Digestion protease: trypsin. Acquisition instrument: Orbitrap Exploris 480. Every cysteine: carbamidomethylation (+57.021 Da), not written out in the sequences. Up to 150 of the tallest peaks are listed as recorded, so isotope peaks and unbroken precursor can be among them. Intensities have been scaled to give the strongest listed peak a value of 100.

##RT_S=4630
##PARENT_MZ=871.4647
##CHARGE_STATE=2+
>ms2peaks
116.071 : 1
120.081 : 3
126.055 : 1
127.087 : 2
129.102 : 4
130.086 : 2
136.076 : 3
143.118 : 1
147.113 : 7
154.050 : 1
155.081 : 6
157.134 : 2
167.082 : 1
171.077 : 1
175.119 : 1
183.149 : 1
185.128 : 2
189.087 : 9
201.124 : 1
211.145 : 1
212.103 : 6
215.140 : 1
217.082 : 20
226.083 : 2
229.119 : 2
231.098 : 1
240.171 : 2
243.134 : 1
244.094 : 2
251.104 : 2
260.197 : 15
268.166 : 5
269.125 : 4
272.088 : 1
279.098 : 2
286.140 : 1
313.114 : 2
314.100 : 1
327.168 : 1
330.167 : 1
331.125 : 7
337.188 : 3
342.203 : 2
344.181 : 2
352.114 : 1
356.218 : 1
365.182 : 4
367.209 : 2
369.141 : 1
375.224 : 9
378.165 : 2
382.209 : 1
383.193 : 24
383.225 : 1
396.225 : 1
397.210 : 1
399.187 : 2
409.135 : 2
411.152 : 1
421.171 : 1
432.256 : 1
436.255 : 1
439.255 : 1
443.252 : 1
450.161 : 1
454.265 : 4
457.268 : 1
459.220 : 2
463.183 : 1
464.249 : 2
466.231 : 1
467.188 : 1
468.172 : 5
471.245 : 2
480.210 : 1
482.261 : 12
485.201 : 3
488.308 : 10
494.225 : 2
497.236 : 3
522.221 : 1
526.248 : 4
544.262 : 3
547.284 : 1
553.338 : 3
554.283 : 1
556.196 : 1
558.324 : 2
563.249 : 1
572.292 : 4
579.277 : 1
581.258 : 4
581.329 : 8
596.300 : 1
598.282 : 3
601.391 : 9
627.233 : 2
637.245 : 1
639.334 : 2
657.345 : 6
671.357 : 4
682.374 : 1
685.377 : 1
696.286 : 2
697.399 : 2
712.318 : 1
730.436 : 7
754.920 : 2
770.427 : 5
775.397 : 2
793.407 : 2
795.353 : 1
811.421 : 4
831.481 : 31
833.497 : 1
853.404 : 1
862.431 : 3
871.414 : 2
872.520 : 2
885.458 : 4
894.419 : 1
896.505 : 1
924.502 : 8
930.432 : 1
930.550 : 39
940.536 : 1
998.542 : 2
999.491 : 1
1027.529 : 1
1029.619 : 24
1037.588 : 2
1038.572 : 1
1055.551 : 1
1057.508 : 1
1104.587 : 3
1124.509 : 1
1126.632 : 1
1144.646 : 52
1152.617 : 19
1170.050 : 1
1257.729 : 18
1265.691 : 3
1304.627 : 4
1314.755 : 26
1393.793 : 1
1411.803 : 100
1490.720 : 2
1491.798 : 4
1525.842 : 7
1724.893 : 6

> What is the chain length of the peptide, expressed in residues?
Residue count: 16.

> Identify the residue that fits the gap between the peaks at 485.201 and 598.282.
Spacing 113.081 -> leucine or isoleucine (L/I), residue mass 113.084.

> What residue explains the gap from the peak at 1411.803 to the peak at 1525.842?
Spacing 114.039 -> asparagine (N), residue mass 114.043.

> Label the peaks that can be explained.
y1 = 147.113 | y2 = 260.197 | y3 = 375.224 | y4 = 488.308 | y5 = 601.391 | y6 = 730.436 | y7 = 831.481 | y8 = 930.550 | y9 = 1029.619 | y10 = 1144.646 | y11 = 1257.729 | y12 = 1314.755 | y13 = 1411.803 | y14 = 1525.842 | b2 = 217.082 | b3 = 331.125 | b5 = 485.201 | b6 = 598.282 | y1-H2O = 129.102 | y1-NH3 = 130.086 | y8-NH3²⁺ = 457.268 | y10-H2O = 1126.632 | y13-H2O = 1393.793 | y13-H2O²⁺ = 697.399 | y14-NH3²⁺ = 754.920 | b3-H2O = 313.114 | b3-NH3 = 314.100 | b4-NH3 = 411.152 | b5-H2O = 467.188 | b5-NH3 = 468.172 | b6-NH3 = 581.258 | b7-NH3 = 696.286 | b8-NH3 = 795.353 | b9-NH3 = 894.419 | b11-NH3 = 1124.509 | a2 = 189.087 | int PG-CO = 127.087 | int PG = 155.081 | int VT = 201.124 | int NP = 212.103 | int EI-CO = 215.140 | int EN-H2O = 226.083 | int LD = 229.119 | int TE = 231.098 | int EI = 243.134 | int EN = 244.094 | int PGL = 268.166 | int NPG = 269.125 | int GLD = 286.140 | int VTE = 330.167 | int ILD = 342.203 | int TEI = 344.181 | int EIL = 356.218 | int NPGL = 382.209 | int PGLD = 383.193 | int VTEI = 443.252 | int EILD = 471.245 | int PGLDV = 482.261 | int PGLDVV = 581.329

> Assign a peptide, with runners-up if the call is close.
SENPGLDVVTEILDIK
Est. probability: 0.99

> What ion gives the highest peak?
Peak m/z 1411.803 -> y13: the last 13 residues (PGLDVVTEILDIK), charge 1+.

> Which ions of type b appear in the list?
b2, b3, b5 and b6.